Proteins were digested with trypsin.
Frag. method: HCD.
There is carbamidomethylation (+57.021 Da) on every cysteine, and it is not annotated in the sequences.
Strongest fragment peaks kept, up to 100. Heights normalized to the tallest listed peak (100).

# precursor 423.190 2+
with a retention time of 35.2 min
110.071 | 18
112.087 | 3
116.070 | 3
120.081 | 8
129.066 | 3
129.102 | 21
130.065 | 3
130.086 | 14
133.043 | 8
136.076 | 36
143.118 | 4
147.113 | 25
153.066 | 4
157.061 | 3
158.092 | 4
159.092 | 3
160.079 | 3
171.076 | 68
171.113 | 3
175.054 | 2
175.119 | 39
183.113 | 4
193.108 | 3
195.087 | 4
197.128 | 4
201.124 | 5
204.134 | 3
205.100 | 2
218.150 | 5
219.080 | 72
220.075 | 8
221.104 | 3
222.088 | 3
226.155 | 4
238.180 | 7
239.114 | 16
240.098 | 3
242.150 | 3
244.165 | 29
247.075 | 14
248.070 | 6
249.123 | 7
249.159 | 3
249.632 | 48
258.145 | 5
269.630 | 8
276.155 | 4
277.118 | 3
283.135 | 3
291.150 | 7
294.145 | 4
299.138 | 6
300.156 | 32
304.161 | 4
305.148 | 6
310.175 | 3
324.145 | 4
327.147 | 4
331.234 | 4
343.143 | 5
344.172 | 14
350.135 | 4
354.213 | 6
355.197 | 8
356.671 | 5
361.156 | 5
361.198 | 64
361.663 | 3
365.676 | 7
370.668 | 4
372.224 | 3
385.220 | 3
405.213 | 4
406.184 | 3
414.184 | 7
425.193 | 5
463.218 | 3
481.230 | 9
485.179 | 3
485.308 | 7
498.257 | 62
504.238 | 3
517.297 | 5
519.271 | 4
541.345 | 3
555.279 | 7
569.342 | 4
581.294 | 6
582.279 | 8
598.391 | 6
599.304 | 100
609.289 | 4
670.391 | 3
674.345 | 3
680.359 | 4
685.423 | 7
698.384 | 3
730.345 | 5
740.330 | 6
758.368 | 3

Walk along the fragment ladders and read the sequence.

With m/z 423.190 and charge 2+, the precursor has a neutral mass of 844.365 Da.

y ions: C-terminus first, starting mass water plus a proton (19.018):
y1 175.119: +156.101 = R
y2 361.198: +186.079 = W
y3 498.257: +137.059 = H
y4 599.304: +101.047 = T
y5 730.345: +131.041 = M
From the last y ion to the whole peptide (MH+): 115.03 = D

b series read N-terminus first; origin at a proton (1.007):
b2 247.075: +246.068 = possibly D + M
b4 485.179: +238.104 = possibly H + T
Whole peptide (MH+, less water) minus the last b ion: 342.18 = possibly R + W

Match = DMTHWR, mass (calc.) = 844.365 Da.

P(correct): 0.98
Labelled peaks:
175.119 y1
361.198 y2
498.257 y3
599.304 y4
300.156 y4^2
730.345 y5
365.676 y5^2
247.075 b2
485.179 b4
158.092 y1-NH3
344.172 y2-NH3
481.230 y3-NH3
581.294 y4-H2O
582.279 y4-NH3
291.150 y4-H2O^2
356.671 y5-H2O^2
219.080 a2
414.184 prec-H2O^2
221.104 internal TH-H2O
239.114 internal TH
324.145 internal HW
425.193 internal THW
110.071 imm(H)
112.087 imm(R-NH3)
159.092 imm(W)